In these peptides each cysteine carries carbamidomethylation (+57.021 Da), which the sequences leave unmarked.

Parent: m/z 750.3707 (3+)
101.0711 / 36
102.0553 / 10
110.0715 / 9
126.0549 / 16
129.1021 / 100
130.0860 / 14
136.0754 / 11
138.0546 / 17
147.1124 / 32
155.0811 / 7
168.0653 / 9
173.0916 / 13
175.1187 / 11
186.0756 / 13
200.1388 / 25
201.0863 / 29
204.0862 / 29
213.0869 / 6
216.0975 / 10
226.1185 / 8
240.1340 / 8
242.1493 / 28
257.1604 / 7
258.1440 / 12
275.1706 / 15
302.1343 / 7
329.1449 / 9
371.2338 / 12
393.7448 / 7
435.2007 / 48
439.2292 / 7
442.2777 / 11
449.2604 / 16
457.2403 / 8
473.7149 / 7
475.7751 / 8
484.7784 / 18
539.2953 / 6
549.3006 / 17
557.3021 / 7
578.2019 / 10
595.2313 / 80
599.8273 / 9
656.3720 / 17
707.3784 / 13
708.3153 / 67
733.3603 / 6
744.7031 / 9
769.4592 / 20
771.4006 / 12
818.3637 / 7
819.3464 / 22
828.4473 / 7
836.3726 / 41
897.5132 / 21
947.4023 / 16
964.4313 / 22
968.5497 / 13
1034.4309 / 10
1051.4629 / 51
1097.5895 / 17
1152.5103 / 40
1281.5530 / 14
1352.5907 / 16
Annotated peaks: 147.1124 (y1 +K); 275.1706 (y2 +Q); 435.2007 (y3 +C); 595.2313 (y4 +C); 708.3153 (y5 +L); 836.3726 (y6 +Q); 964.4313 (y7 +Q); 1051.4629 (y8 +S); 1152.5103 (y9 +T); 1281.5530 (y10 +E); 1352.5907 (y11 +A); 200.1388 (b2 +AK); 442.2777 (b4 +NK); 557.3021 (b5 +D); 656.3720 (b6 +V); 769.4592 (b7 +L); 897.5132 (b8 +Q); 449.2604 (b8++); 968.5497 (b9 +A); 484.7784 (b9++); 1097.5895 (b10 +E); 549.3006 (b10++); 599.8273 (b11++ +T); 771.4006 (b14++ +SQQ); 129.1021 (y1-H2O); 130.0860 (y1-NH3); 257.1604 (y2-H2O); 258.1440 (y2-NH3); 578.2019 (y4-NH3); 819.3464 (y6-NH3); 947.4023 (y7-NH3); 1034.4309 (y8-NH3); 539.2953 (b5-H2O); 475.7751 (b9-H2O++); 173.0916 (int(AE-CO)); 201.0863 (int(AE)); 216.0975 (int(SQ)); 242.1493 (int(LQ)); 302.1343 (int(AET)); 329.1449 (int(QAE)); 457.2403 (int(NKDV)); 101.0711 (immonium Q); 102.0553 (immonium E)
Rank 1: AKNKDVLQAETSQQLCCQK
Posterior probability: 99%
Next best: n/a
Modified residues: only the fixed ones | Explained intensity: 82% | Protein match: Sorting nexin-6 (SNX6, Q9UNH7) | Organism: Homo sapiens | Measured neutral mass: 2248.090 Da

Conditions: Species of origin: Homo sapiens. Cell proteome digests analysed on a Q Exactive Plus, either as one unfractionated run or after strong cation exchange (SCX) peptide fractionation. Digestion protease: trypsin. Precursor fragmentation: HCD.